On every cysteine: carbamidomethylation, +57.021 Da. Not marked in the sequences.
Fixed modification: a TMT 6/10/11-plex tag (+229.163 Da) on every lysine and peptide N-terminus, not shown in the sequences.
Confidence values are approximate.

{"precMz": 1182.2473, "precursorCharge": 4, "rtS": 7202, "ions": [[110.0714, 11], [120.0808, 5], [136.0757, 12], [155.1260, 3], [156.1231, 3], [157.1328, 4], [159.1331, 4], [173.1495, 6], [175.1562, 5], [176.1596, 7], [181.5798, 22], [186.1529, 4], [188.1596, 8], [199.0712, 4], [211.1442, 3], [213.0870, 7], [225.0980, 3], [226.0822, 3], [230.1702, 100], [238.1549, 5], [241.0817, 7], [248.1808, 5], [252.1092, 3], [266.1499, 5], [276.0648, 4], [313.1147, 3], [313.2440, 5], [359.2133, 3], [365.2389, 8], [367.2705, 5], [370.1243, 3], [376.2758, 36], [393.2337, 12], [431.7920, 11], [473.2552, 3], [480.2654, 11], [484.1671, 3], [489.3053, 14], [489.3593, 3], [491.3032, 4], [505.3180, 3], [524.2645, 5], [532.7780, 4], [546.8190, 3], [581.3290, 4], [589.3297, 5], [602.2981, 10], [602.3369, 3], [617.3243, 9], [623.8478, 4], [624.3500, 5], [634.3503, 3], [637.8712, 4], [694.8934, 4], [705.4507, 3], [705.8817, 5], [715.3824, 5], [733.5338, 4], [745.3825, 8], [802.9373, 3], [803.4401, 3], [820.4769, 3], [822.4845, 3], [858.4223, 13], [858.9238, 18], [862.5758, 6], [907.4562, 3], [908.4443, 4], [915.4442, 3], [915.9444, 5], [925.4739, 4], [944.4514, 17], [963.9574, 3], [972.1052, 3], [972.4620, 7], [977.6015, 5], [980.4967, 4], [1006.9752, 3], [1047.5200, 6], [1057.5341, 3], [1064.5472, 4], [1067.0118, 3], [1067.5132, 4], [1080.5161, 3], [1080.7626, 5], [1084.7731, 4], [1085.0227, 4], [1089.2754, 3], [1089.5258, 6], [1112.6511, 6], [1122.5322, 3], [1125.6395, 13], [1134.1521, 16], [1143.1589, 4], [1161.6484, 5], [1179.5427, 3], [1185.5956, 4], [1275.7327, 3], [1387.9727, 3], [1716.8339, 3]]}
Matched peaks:
ion	m/z
immonium H	110.07
immonium F	120.08
immonium Y	136.08
intact tag	230.17
a1	365.24
y2++	367.27
y1	376.28
b1	393.23
y3++	431.79
b2	480.27
y4++	489.31
b6-NH3++	524.26
b6++	532.78
y5++	546.82
y6-H3PO4++	581.33
a3	589.33
internal-DEK	602.34
b3	617.32
y7-H3PO4++	637.87
y8-H3PO4++	694.89
y2	733.53
b4	745.38
b11++	858.42
b11++ isotope	858.92
y3	862.58
b5	908.44
b12++	915.44
b12++ isotope	915.94
b13-NH3++	963.96
b13++	972.46
y4	977.60
b14-H3PO4++	1006.98
b6-NH3	1047.52
b6	1064.55
b15-H3PO4++	1080.52
y6-H3PO4	1161.65
Assignment: YSHQYRPLYYDNNS(+79.97)FT(+79.97)DENES(+79.97)FNIS(+79.97)DDEKK [fairly confident]
Modifications: phosphorylation on S14, phosphorylation on T16, phosphorylation on S21 and phosphorylation on S25 | Formula: C187[13C]12H292N45[15N]3O77P4 | Mass error: -1.5 ppm | Explained intensity: 54% | Bonds covered: 14 of 29 | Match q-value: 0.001 | From protein: Potassium channel K1 (K1, Q8I5E6) | Location: 118-147 | Protein's organism: Plasmodium falciparum | Precursor neutral mass: 4724.960 Da | Residues whose order the peaks leave open: P7-D11, S14-S25

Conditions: Sample source (organism): Plasmodium falciparum 3D7. Sample conditions: strain: 3D7 DiCre PP7-HA:loxP; material: schizonts (saponin-lysed parasite pellet); medium: RPMI 1640 with Albumax II in human erythrocytes; extract: SMOAC phosphopeptide enrichment, basic reversed-phase fractionation; tmt channels: vehicle (DMSO) vs rapamycin-induced PP7 disruption, 5 each; fraction: fraction 4. For digestion, trypsin was used. Fragment spectra were generated by HCD and measured on Orbitrap Eclipse.